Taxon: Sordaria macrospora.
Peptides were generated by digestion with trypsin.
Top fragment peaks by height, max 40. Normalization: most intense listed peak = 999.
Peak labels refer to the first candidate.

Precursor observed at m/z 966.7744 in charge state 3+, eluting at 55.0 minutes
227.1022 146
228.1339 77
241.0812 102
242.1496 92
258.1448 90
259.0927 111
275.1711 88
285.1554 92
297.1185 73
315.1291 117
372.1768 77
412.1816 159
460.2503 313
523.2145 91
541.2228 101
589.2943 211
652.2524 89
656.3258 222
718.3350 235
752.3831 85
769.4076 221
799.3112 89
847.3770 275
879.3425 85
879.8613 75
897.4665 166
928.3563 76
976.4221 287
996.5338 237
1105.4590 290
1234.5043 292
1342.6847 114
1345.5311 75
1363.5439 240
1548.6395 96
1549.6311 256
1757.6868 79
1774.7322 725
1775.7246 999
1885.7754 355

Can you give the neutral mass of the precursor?
It comes to 2897.301 Da, via (m/z − 1.00728) × 3.

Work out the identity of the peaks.
ion	m/z
int(PE)	227.1022
int(QV)	228.1339
int(EE-H2O)	241.0812
int(LQ)	242.1496
y2-NH3	258.1448
int(EE)	259.0927
y2	275.1711
b3	285.1554
int(EGQ-H2O)	297.1185
int(EGQ)	315.1291
int(EEL)	372.1768
int(QPEG)	412.1816
y4	460.2503
int(PEGQE)	541.2228
y5	589.2943
b6	656.3258
y6	718.3350
b7-NH3	752.3831
b7	769.4076
y7	847.3770
b8	897.4665
y8	976.4221
b9	996.5338
y9	1105.4590
y10	1234.5043
y11-H2O	1345.5311
y11	1363.5439
y13	1548.6395
y15-NH3	1757.6868
y15	1774.7322
y15 M+1	1775.7246

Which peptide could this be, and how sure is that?
GQVEELLQVQPEGQEEEEEEEGQQK - 99%

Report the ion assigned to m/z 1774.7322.
It is y15 at m/z 1774.7322: the last 15 residues (PEGQEEEEEEEGQQK), charge 1+.

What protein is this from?
Uncharacterized protein (SMACR_03909, A0A8S9A0J9), residues 364 to 388.

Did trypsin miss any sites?
Missed sites: 0.